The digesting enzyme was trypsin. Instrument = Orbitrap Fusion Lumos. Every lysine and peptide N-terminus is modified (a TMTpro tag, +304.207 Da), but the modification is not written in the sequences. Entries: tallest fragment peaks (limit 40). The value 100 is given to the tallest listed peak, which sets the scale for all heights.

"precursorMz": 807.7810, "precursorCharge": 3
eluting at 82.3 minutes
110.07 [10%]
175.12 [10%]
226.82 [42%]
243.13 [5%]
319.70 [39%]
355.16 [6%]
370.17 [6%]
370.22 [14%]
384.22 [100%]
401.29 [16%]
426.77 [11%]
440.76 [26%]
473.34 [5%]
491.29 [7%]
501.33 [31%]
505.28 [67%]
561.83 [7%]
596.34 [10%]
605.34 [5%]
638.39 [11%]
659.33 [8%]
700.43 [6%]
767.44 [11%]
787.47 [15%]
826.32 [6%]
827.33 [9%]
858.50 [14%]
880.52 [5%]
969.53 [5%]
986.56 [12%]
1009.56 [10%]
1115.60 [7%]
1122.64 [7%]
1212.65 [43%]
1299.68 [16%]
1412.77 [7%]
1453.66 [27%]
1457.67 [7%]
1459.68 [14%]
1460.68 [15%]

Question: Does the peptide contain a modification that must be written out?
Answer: No, none to report.

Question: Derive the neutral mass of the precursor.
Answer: 2420.321 Da; that is (m/z − 1.00728) times 3.

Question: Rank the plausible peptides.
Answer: PVHEIELSPEQASALDLLR - 99%

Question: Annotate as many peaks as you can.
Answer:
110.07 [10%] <H immonium>
175.12 [10%] <y1>
226.82 [42%] <n/a>
243.13 [5%] <int. EI>
319.70 [39%] <b3^2+>
355.16 [6%] <int. PEQ>
370.17 [6%] <n/a>
370.22 [14%] <n/a>
384.22 [100%] <b4^2+>
401.29 [16%] <y3>
426.77 [11%] <n/a>
440.76 [26%] <b5^2+>
473.34 [5%] <a2>
491.29 [7%] <n/a>
501.33 [31%] <b2>
505.28 [67%] <b6^2+>
561.83 [7%] <b7^2+>
596.34 [10%] <b8-H2O^2+>
605.34 [5%] <b8^2+>
638.39 [11%] <b3>
659.33 [8%] <n/a>
700.43 [6%] <y6>
767.44 [11%] <b4>
787.47 [15%] <y7>
826.32 [6%] <n/a>
827.33 [9%] <n/a>
858.50 [14%] <y8>
880.52 [5%] <b5>
969.53 [5%] <y9-NH3>
986.56 [12%] <y9>
1009.56 [10%] <b6>
1115.60 [7%] <y10>
1122.64 [7%] <b7>
1212.65 [43%] <y11>
1299.68 [16%] <y12>
1412.77 [7%] <y13>
1453.66 [27%] <n/a>
1457.67 [7%] <n/a>
1459.68 [14%] <n/a>
1460.68 [15%] <n/a>

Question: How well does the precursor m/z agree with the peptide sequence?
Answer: Error in ppm: -1.0 (calculated m/z 807.7818).

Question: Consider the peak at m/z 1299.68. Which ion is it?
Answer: At m/z 1299.68: y12, corresponding to the last 12 residues (SPEQASALDLLR), charge 1+.

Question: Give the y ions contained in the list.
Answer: y1, y3, y6, y7, y8, y9, y10, y11, y12 and y13.

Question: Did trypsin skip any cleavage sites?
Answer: No missed sites.